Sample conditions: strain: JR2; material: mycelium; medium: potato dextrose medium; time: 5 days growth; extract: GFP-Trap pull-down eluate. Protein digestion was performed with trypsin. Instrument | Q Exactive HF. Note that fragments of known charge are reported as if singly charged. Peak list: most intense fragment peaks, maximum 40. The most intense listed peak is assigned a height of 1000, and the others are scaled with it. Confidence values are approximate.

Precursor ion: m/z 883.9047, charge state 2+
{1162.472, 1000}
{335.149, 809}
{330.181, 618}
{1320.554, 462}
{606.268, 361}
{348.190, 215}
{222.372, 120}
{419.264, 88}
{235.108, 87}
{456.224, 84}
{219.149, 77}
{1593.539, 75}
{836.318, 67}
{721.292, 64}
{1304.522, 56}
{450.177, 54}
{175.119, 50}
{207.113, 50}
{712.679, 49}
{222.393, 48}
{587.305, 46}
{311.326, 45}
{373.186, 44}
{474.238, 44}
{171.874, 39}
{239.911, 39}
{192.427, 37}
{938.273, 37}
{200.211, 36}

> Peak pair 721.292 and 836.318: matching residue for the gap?
Taking the difference yields 115.026, in agreement with aspartate (D), residue mass 115.027.

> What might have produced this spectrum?
LSFVGTPTQDDGVDC(cam)R
Confidence in the match: 0.99

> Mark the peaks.
y1 at 175.119, int SF-CO at 207.113, int SF at 235.108, b3-H2O at 330.181, y2 at 335.149, b3 at 348.190, y3 at 450.177, y5 at 606.268, y6 at 721.292, y7 at 836.318, y10 at 1162.472, y12 at 1320.554

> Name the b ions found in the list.
b3.

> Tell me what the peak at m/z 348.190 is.
m/z 348.190 is identified as b3, representing the first 3 residues (LSF), charge 1+.